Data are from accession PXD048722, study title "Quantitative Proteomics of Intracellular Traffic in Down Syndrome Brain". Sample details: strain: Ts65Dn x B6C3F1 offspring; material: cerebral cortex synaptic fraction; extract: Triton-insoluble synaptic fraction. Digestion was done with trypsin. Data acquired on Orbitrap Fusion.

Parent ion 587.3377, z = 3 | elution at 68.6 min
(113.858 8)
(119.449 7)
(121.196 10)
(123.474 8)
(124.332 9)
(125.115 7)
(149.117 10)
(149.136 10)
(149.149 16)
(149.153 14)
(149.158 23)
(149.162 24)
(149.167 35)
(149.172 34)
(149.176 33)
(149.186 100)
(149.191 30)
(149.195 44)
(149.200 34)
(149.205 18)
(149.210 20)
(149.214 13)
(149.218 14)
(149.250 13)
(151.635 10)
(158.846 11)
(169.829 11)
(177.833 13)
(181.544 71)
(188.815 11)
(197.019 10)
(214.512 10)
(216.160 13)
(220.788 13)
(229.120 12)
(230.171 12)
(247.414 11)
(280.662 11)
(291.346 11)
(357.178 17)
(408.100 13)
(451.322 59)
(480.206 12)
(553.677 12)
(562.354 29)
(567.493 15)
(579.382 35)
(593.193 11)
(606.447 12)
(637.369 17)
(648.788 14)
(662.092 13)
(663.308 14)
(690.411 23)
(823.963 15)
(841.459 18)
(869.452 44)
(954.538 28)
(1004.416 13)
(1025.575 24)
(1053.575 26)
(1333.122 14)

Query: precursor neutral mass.
M = (m/z − 1.00728) × 3 = 1758.991 Da.

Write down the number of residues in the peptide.
Number of residues: 12.

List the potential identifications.
IDQLNRELAQQK(tmtpro)
Estimated confidence: 99%

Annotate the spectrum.
b2 (229.12); b3 (357.18); y1 (451.32); y2-NH3 (562.35); y2 (579.38); y8-NH3++ (637.37); y3-NH3 (690.41); y11++ (823.96); a7 (841.46); b7 (869.45); a9 (1025.58); b9 (1053.58)

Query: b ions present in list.
b2, b3, b7 and b9.

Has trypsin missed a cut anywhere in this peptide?
Cleavage did not occur after R6; the total is 1.

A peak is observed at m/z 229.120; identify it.
m/z 229.120: b2, the first 2 residues (ID), charge 1+.